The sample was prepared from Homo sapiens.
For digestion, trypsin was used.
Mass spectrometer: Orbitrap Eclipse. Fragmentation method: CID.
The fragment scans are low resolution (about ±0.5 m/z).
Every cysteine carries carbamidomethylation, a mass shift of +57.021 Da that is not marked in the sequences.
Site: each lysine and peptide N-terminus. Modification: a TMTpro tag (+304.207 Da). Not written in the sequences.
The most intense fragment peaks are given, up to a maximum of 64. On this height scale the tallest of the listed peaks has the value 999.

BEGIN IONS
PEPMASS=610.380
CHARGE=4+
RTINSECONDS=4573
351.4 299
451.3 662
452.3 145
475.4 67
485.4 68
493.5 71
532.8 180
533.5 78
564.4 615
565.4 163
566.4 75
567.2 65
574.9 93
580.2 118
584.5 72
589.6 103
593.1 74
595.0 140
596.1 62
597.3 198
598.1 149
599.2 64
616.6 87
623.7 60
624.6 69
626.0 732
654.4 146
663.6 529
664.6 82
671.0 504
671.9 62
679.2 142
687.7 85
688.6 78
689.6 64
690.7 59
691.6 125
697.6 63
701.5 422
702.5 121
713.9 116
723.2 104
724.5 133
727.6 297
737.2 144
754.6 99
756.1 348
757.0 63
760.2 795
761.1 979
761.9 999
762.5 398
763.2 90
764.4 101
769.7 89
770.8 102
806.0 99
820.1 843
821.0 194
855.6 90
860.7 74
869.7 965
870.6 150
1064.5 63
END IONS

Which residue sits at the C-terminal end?
It is lysine (K).

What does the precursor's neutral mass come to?
Multiplying (m/z − 1.00728) by 4 gives a neutral mass of 2437.491 Da.

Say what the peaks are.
{"451.3": "y1 +K", "564.4": "y2 +L", "701.5": "y3 +H", "351.4": "y3++", "493.5": "y6++ +GQV", "623.7": "y8++ +FL", "475.4": "b3++ +VLK", "532.8": "b4++ +D", "597.3": "b5++ +E", "671.0": "b6++ +F", "727.6": "b7++ +L", "756.1": "b8++ +G", "820.1": "b9++ +Q", "869.7": "b10++ +V", "626.0": "b11+++ +H", "663.6": "b12+++ +L", "860.7": "b10-H2O++", "452.3": "y1 iso1", "565.4": "y2 iso1", "702.5": "y3 iso1"}

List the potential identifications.
VLKDEFLGQVHLK [99%]